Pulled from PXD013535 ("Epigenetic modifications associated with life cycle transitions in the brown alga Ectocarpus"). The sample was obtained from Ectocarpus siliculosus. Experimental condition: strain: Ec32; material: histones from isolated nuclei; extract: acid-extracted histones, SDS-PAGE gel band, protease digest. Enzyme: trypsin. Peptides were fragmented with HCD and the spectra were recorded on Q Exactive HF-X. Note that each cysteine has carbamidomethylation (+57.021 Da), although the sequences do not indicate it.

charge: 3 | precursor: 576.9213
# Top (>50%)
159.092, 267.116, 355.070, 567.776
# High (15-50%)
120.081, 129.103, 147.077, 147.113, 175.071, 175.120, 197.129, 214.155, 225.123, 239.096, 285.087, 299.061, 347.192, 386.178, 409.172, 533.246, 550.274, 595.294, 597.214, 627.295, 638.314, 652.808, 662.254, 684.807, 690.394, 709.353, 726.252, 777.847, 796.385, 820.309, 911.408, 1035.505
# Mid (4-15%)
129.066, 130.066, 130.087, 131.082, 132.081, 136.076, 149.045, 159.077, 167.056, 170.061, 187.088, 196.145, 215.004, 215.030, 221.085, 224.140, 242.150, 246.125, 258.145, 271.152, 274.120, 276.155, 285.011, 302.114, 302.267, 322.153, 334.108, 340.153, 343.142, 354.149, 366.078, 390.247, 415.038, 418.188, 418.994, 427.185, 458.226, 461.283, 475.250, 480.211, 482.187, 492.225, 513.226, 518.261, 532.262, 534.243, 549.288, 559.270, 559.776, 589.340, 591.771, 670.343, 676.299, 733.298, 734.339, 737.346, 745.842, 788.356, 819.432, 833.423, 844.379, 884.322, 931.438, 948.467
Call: SSWDAM[+15.9949]SEETQASKR
Assignment confidence: 99%
Next best: nothing close
Calculated monoisotopic mass: 1727.7421 Da; Mass error: -0.0 ppm; Explained intensity: 25%; Bonds covered: 12 of 14; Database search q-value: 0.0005; Neutral mass: 1727.742 Da; Peptide ends: one end was not made by the enzyme
Fragment assignments: 175.120 y1 +R, 390.247 y3 +SK, 461.283 y4 +A, 589.340 y5 +Q, 690.394 y6 +T, 819.432 y7 +E, 948.467 y8 +E, 1035.505 y9 +S, 518.261 y9²⁺, 591.771 y10²⁺ +M[+15.9949], 627.295 y11²⁺ +A, 684.807 y12²⁺ +D, 777.847 y13²⁺ +W, 175.071 b2 +SS, 931.438 y8-NH3, 559.776 y10-CH4SO²⁺, 595.294 y11-CH4SO²⁺, 652.808 y12-CH4SO²⁺, 676.299 y12-NH3²⁺, 745.842 y13-CH4SO²⁺, 343.142 b3-H2O, 147.077 a2, 334.108 int(DAM[+15.9949]), 159.092 Imm-W